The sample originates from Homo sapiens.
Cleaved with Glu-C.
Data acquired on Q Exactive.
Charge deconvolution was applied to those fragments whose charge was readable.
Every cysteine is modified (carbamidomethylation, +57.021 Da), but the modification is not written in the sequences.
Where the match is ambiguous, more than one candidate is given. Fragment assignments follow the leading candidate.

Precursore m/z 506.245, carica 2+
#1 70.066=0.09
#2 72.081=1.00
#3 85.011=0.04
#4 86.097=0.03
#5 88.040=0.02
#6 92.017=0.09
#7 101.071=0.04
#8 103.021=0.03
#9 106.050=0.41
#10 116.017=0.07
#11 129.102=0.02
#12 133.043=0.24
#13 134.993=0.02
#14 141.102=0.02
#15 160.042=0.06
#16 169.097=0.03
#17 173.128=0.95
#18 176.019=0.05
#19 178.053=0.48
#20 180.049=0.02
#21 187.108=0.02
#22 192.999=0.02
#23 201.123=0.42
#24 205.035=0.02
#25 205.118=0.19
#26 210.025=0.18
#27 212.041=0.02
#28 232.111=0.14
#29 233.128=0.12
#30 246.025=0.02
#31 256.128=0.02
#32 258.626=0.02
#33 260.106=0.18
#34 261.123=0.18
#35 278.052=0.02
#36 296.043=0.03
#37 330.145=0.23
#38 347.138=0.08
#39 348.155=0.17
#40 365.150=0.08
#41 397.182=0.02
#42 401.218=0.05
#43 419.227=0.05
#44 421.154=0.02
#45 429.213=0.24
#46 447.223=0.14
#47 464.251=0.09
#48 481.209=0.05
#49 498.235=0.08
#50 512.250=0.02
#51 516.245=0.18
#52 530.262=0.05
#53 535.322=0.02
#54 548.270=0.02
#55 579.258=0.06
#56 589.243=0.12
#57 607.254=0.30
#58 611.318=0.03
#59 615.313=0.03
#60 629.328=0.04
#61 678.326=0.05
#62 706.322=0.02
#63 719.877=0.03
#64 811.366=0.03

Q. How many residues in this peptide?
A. 9 residues.

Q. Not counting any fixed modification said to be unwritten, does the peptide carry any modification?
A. Nope.

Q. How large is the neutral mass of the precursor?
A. M = (m/z − 1.00728) × 2 = 1010.475 Da.

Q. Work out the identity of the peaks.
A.
106.050	y1
205.118	y2
365.150	y3
811.366	y7
201.123	b2
548.270	b5
88.040	y1-H2O
187.108	y2-H2O
347.138	y3-H2O
530.262	b5-H2O
629.328	b6-H2O
173.128	a2
232.111	internal VC-CO
233.128	internal PY-CO
260.106	internal VC
261.123	internal PY
330.145	internal PYS-H2O
348.155	internal PYS
447.223	internal VPYS
607.254	internal PYSVC
706.322	internal PYSVCV
70.066	imm(P)
72.081	imm(V)
133.043	imm(C(cam))

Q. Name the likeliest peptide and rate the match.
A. TVPYSVCVS - confident

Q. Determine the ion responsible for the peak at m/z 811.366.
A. That peak, m/z 811.366, is y7: the last 7 residues (PYSVCVS), charge 1+.

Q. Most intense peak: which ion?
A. For m/z 72.081, the assignment is imm(V): the immonium ion of valine.